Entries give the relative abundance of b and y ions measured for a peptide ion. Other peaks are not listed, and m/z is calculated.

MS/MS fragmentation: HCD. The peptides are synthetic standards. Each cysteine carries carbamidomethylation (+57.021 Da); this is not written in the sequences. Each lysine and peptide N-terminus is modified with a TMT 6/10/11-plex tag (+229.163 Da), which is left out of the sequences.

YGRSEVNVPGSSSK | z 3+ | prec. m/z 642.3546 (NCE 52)
411.72  100 b5^2+
376.28  66 y1
393.23  64 b1
303.68  53 b3^2+
463.31  45 y2
694.39  45 y5
450.26  41 b2
518.27  39 b7^2+
550.34  27 y3
791.45  26 y6
637.37  20 y4
461.25  19 b6^2+
1035.54  19 b7
347.20  18 b4^2+
822.43  17 b5
606.36  12 b3
693.39  7 b4
347.70  4 y5^2+
616.34  4 b9^2+
775.39  4 b13^2+
396.23  3 y6^2+

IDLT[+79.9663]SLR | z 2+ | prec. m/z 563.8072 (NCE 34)
458.28  100 b2
571.37  96 b3
175.12  71 y1
375.24  42 y3
343.25  23 b1
288.20  12 y2

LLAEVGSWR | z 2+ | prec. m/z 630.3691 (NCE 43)
175.12  100 y1
343.25  89 b1
656.42  83 b4
456.34  48 b2
527.38  44 b3
604.32  42 y5
917.48  33 y8
812.51  26 b6
755.49  21 b5
804.40  20 y7
505.25  12 y4
899.54  12 b7
361.20  9 y2
733.36  9 y6
448.23  6 y3

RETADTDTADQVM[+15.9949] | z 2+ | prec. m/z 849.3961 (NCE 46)
509.75  100 b7^2+
166.05  52 y1
653.31  36 b10^2+
802.43  35 b5
1018.50  22 b7
265.12  18 y2
560.28  18 b8^2+
386.27  12 b1
595.80  8 b9^2+
1305.61  8 b10
452.24  7 b6^2+
687.40  6 b4
515.31  4 b2
616.36  3 b3
717.34  3 b11^2+
1119.55  3 b8
903.47  2 b6
1190.59  1 b9